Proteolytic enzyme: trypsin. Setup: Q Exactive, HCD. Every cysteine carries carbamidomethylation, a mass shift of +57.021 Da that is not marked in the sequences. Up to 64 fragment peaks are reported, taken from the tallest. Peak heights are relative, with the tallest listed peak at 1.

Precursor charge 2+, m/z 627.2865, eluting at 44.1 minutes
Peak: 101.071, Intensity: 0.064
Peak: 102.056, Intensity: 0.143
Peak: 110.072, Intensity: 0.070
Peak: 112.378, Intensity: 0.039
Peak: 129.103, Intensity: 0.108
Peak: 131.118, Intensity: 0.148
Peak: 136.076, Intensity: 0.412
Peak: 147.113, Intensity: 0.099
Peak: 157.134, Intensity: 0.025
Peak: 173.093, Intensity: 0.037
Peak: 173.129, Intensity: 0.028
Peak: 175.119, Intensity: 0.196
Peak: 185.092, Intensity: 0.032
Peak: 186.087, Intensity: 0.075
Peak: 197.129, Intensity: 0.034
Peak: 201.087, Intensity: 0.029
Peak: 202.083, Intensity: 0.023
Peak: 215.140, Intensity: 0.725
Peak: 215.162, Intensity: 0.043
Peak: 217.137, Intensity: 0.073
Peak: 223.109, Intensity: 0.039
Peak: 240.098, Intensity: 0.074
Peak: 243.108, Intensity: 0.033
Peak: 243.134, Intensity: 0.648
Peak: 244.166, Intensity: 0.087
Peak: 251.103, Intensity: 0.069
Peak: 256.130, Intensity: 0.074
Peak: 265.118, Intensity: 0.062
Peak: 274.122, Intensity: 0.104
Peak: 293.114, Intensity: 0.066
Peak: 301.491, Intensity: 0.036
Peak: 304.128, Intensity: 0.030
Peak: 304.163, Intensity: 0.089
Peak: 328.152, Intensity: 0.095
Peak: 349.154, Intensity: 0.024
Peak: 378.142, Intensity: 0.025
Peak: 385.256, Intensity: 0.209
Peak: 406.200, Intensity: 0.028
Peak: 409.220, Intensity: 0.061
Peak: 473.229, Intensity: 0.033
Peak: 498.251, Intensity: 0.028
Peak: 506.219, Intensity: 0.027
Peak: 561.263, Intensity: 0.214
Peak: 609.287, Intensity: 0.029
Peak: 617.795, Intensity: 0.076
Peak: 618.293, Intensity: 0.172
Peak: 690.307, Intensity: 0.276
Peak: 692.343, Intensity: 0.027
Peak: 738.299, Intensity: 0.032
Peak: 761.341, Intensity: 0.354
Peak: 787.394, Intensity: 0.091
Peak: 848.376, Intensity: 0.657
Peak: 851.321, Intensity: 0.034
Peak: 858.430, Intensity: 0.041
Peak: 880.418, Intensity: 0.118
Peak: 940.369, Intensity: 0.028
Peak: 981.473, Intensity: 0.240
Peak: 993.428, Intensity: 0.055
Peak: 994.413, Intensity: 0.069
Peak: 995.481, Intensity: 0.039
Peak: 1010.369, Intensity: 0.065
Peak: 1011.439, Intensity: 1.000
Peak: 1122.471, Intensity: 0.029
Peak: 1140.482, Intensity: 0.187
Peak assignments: {"175.119": "y1+ +R", "304.163": "y2+ +E", "561.263": "y4+ +QE", "690.307": "y5+ +E", "761.341": "y6+ +A", "848.376": "y7+ +S", "1011.439": "y8+ +Y", "506.219": "y8++", "1140.482": "y9+ +E", "243.134": "b2+ +LE", "406.200": "b3+ +Y", "993.428": "y8-H2O+", "994.413": "y8-NH3+", "1122.471": "y9-H2O+", "215.140": "a2+", "173.093": "internal AE-CO", "201.087": "internal AE", "223.109": "internal YS-CO", "251.103": "internal YS", "265.118": "internal EY-CO", "293.114": "internal EY", "101.071": "imm Q", "102.056": "imm E", "136.076": "imm Y"}
Ranking:
1. LEYSAEQEER	near certain, 99%
Elemental formula: C52H80N14O22 | Precursor mass error: +1.0 ppm | Explained intensity: 67% | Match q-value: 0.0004 | Taxon: Gallus gallus | Observed mass: 1252.558 Da